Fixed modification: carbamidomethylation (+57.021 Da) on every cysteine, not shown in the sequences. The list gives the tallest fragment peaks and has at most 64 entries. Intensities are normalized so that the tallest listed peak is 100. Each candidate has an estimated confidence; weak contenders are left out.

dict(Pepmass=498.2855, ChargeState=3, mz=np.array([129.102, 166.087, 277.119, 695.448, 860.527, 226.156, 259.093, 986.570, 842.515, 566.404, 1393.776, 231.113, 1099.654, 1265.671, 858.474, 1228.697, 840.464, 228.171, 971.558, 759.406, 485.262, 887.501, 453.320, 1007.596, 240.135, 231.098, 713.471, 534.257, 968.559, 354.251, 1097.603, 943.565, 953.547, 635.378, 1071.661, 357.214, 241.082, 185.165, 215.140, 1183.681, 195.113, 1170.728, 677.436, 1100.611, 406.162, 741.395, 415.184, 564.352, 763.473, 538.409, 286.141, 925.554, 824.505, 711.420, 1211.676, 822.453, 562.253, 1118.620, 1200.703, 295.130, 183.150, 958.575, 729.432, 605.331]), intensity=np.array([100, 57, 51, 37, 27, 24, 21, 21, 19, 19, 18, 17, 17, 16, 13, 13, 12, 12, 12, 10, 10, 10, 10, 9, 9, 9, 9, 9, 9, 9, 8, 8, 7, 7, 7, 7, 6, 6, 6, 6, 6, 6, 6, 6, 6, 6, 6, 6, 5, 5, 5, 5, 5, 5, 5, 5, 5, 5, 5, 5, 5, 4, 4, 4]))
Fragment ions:
| m/z | ion |
|---|---|
| 166.087 | y1+ +F |
| 295.130 | y2+ +E |
| 635.378 | y5+ +KVI |
| 763.473 | y6+ +K |
| 860.527 | y7+ +P |
| 1007.596 | y8+ +F |
| 1265.671 | y10+ +EE |
| 1393.776 | y11+ +K |
| 228.171 | b2+ +VK |
| 357.214 | b3+ +E |
| 858.474 | b7+ |
| 986.570 | b8+ +K |
| 277.119 | y2-H2O+ |
| 842.515 | y7-H2O+ |
| 1118.620 | y9-H2O+ |
| 840.464 | b7-H2O+ |
| 968.559 | b8-H2O+ |
| 958.575 | a8+ |
| 354.251 | int. PKK |
| 406.162 | int. EEF |
| 453.320 | int. PKKV |
| 534.257 | int. KEEF |
| 566.404 | int. PKKVI |
| 695.448 | int. PKKVIE |
Likeliest peptide: VKEEFPKKVIEF
Chance of being right: 0.99
Other possibilities: nothing close
Molecular formula: C72H113N15O19
Calculated mass: 1491.8337 Da
Mass error: +0.6 ppm
Explained intensity: 48%
Cleavages seen: 10 of 11
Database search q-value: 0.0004
Measured neutral mass: 1491.835 Da

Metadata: The sample under study is from Caenorhabditis elegans. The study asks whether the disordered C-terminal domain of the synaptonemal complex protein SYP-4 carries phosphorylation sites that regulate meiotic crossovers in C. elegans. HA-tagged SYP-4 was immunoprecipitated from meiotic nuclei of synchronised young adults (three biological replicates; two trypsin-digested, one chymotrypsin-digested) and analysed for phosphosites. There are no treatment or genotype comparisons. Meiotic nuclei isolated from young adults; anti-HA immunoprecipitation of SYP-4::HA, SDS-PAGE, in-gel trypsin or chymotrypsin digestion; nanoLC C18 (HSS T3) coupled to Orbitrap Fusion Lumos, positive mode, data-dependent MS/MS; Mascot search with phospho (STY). Sample conditions: strain: syp-4::ha(ie29); gfp::cosa-1(meIs8); genotype: HA-tagged SYP-4, GFP-tagged COSA-1; material: meiotic nuclei from germline; time: young adult (48 hours after L1); medium: peptone-enriched nematode growth medium with E. coli OP50; treatment: bait: anti-HA antibody (SYP-4::HA); extract: anti-HA immunoprecipitation, in-gel digestion. The proteins had been digested by chymotrypsin.